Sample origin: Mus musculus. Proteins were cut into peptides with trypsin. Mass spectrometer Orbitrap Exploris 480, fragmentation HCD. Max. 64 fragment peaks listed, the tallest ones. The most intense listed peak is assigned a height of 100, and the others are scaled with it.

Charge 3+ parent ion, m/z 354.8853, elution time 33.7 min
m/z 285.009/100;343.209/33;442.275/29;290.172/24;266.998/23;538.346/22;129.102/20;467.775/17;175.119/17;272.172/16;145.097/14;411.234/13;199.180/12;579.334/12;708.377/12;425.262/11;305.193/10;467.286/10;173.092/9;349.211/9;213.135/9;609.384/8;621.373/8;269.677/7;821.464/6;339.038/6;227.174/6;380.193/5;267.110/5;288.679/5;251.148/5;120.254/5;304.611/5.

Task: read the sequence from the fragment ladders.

The precursor at m/z 354.8853 with charge 3+ has a neutral mass of 1061.634 Da.

The y ladder begins at 19.018 (water plus a proton) and is read from the C-terminus:
y1 175.119: +156.101 = R
y2 272.172: +97.053 = P
y3 343.209: +71.037 = A
y4 442.275: +99.066 = V
y5 579.334: +137.059 = H
y6 708.377: +129.043 = E
y7 821.464: +113.087 = L/I
The whole peptide (MH+) lies 241.18 above the last y ion, matching a gap that fits K + L/I (order open)

Together the steps give <gap 241.18>LEHVAPR, with each open stretch written as its mass. Mass does not tell L from I, so L stands for either.

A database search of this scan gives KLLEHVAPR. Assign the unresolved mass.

241.18: KL, 241.179 by calculation
Calculated mass 1061.635 Da; observed 1061.634 Da.

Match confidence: firm
Ions assigned: 343.209: y3, 442.275: y4, 290.172: y5^2+, 467.775: y8^2+, 175.119: y1, 272.172: y2, 411.234: y7^2+, 199.180: int LL-CO, 579.334: y5, 708.377: y6, 467.286: b4-NH3, 349.211: parent-NH3^3+, 621.373: b5, 821.464: y7, 227.174: int LL, 380.193: int LEH, 267.110: int EH